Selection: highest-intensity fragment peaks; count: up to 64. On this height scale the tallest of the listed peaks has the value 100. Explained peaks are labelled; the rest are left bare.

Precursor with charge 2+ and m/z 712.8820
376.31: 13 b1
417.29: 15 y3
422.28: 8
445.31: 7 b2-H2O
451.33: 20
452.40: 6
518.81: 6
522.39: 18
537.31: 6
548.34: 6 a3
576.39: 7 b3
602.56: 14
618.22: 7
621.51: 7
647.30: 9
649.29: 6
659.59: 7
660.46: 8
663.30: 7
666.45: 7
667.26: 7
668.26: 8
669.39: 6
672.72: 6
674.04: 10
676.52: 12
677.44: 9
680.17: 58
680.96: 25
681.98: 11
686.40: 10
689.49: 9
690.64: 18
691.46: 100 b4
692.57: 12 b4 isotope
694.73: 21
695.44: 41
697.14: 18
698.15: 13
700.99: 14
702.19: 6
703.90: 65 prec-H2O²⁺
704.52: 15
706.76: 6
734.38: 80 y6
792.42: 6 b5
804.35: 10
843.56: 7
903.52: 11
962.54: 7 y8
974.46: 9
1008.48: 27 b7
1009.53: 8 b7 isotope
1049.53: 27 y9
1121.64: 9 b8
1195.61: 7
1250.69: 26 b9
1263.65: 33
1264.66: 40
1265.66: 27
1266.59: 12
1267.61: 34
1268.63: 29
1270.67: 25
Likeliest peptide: (tmtpro)-ASLDTSELER [secure, 99%]
PTMs: a TMTpro tag on the N-terminus; Formula: C53[13C]7H102N14[15N]2O23; Error: +1.1 ppm; Protein match: Triple functional domain protein (TRIO, O75962); Taxon: Homo sapiens

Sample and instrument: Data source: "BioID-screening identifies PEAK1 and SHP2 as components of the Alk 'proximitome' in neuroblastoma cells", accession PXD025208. Sample organism: Homo sapiens. The proteins underwent trypsin digestion. Spectra were acquired by CID fragmentation; the instrument was Orbitrap Fusion Lumos. MS2 resolution: low (0.5 m/z tolerance).